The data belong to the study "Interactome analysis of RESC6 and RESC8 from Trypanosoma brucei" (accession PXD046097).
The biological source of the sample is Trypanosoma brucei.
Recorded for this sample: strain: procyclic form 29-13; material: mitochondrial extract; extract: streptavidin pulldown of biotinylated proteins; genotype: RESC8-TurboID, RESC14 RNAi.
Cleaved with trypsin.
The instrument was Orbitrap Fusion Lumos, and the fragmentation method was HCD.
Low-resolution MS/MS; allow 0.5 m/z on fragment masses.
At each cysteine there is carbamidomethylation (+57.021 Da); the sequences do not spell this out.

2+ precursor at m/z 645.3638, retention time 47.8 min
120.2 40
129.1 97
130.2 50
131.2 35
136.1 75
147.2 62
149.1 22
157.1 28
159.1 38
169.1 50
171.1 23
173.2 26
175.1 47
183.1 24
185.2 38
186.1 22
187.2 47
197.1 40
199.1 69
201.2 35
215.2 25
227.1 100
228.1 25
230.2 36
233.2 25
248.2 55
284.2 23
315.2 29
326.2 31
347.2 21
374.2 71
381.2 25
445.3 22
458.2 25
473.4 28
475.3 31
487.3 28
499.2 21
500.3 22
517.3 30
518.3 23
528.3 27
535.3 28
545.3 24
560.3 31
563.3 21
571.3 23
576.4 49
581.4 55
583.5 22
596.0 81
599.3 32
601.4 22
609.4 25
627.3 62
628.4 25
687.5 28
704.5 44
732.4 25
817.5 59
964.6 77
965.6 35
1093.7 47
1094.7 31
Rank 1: VPEFLQTGAVTK
Reliability: 99%
PTMs: none
Formula: C59H96N14O18
Calculated mass: 1288.7027 Da
Explained intensity: 39%
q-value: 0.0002
From protein: Leucine-rich repeat-containing protein 51 (Tb08.29O9.270, Q580G7)
Residues whose order the peaks leave open: G8-A9
Fragment ions:
y1-H2O+: 129.1
y11++: 596.0
y9+: 964.6
y1+: 147.2
y8+: 817.5
y2+: 248.2
a2+: 169.1
y6+: 576.4
y10+: 1093.7
y7+: 704.5
b2+: 197.1
immonium F: 120.2
y9+ isotope: 965.6
y10+ isotope: 1094.7
y5+: 475.3
b3+: 326.2
b4+: 473.4
y7-NH3+: 687.5
y5-NH3+: 458.2
a4+: 445.3
y3+: 347.2